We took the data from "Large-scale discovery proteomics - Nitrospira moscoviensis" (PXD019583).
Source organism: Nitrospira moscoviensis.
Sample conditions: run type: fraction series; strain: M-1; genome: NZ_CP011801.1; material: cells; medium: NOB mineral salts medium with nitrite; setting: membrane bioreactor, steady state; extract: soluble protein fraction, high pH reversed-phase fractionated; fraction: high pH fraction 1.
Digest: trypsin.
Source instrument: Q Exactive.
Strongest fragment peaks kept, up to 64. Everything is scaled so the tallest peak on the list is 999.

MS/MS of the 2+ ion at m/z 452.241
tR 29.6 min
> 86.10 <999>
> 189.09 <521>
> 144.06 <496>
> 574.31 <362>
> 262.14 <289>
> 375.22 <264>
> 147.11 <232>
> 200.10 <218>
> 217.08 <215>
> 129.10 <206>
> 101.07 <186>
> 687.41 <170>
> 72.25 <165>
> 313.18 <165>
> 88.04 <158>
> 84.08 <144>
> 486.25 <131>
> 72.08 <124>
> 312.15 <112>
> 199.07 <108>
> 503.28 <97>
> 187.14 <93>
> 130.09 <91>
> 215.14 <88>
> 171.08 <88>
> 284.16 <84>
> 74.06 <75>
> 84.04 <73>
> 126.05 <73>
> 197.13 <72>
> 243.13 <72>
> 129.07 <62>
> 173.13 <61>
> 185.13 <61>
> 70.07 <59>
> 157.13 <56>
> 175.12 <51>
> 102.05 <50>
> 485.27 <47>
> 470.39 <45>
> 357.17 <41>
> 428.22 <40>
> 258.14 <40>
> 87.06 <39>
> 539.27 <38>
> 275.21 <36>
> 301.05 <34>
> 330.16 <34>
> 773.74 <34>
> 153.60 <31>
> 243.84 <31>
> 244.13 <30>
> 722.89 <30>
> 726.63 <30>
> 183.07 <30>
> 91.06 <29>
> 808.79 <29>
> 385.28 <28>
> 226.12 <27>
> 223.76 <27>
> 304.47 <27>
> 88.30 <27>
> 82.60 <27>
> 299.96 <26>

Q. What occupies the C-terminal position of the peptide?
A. Lysine, symbol K.

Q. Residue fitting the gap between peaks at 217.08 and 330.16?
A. Spacing 113.08 -> leucine or isoleucine (L/I), residue mass 113.08.

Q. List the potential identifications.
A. DTLAQLDK
Estimated probability: 99%
Close rivals: nothing close

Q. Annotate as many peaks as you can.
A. 147.11 y1, 262.14 y2, 375.22 y3, 503.28 y4, 574.31 y5, 217.08 b2, 330.16 b3, 129.10 y1-H2O, 130.09 y1-NH3, 244.13 y2-H2O, 485.27 y4-H2O, 486.25 y4-NH3, 199.07 b2-H2O, 312.15 b3-H2O, 88.04 a1, 189.09 a2, 157.13 LA-CO internal, 185.13 LA internal, 187.14 TL-CO internal, 197.13 TL-H2O internal, 200.10 AQ internal, 215.14 TL internal, 313.18 LAQ internal, 357.17 QLD internal, 74.06 imm. T, 84.04 imm. Q-NH3, 84.08 imm. K-NH3, 86.10 imm. L/I, 101.07 imm. Q

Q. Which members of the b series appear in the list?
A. b2 and b3.

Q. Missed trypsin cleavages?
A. There are none.

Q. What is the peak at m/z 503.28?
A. The annotation at m/z 503.28 is y4, which stands for the last 4 residues (QLDK), charge 1+.

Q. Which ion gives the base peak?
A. The identity of the m/z 86.10 peak is imm. L/I: the immonium ion of leucine or isoleucine.